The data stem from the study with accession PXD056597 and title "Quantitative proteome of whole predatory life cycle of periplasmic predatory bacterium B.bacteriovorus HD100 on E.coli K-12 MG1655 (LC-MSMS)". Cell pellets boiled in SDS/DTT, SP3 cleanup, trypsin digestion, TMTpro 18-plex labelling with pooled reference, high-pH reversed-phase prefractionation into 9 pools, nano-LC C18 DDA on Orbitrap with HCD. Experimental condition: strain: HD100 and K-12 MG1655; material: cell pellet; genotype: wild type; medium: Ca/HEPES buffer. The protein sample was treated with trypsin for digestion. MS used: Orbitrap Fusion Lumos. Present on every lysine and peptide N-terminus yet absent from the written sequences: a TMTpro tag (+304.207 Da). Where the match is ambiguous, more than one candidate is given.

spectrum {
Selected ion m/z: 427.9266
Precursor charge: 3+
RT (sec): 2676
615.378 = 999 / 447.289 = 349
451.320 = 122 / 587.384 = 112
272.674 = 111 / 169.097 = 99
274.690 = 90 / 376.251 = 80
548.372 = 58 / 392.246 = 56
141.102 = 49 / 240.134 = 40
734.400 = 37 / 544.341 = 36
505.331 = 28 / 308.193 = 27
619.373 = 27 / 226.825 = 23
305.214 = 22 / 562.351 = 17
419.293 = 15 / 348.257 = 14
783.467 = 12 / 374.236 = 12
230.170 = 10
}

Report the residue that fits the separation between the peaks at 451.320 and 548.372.
They sit 97.052 apart, and that matches proline (P) (residue mass 97.053).

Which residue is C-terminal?
It is lysine (K).

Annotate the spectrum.
274.690 is y2²⁺, 305.214 is intact tag, 392.246 is b1, 451.320 is y1, 505.331 is b2, 544.341 is b3-H2O, 548.372 is y2, 562.351 is b3, 619.373 is b4, 734.400 is b5

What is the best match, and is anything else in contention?
#1 SLGGDPK 0.99

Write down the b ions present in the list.
b1, b2, b3, b4 and b5.